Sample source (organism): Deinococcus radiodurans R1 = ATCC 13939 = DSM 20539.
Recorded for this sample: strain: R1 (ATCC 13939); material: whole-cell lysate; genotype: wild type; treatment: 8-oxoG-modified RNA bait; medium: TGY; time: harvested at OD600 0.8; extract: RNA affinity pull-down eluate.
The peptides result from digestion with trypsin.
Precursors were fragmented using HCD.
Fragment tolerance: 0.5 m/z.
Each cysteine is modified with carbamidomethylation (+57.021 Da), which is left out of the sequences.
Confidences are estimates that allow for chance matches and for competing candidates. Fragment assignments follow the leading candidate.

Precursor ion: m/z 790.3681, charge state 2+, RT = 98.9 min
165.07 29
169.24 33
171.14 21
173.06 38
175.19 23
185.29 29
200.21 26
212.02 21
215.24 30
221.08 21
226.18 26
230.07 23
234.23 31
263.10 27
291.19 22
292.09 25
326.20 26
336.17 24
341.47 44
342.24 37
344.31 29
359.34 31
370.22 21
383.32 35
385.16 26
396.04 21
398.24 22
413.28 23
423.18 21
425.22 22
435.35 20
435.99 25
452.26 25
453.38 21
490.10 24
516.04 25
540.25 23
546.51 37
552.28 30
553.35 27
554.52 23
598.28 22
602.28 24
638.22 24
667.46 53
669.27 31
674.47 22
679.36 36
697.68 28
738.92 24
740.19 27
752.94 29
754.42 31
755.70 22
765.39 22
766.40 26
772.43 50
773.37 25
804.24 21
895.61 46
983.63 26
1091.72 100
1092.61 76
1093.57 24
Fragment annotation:
y1 +R	175.19
y4 +VYD	552.28
y5 +D	667.46
y6 +V	766.40
y7 +E	895.61
y9 +PV	1091.72
y9++	546.51
y3-H2O	435.35
a2	185.29
y9 isotope	1092.61
Assignment: [-17.0265]-QTEFPVEVDVYDR (99%)
Mods: cyclisation to pyroglutamate on the N-terminus | Molecular formula: C71H102N16O25 | Calculated monoisotopic mass: 1578.7202 Da | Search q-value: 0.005 | From protein: Ferredoxin/ferredoxin--NADP reductase, putative (DR_0496, Q9RX19) | Position in protein: 58-70 | Taxon: Deinococcus radiodurans | Precursor neutral mass: 1578.722 Da | Residues the ladder does not order: Q1-F4, P5-V6, V10-D12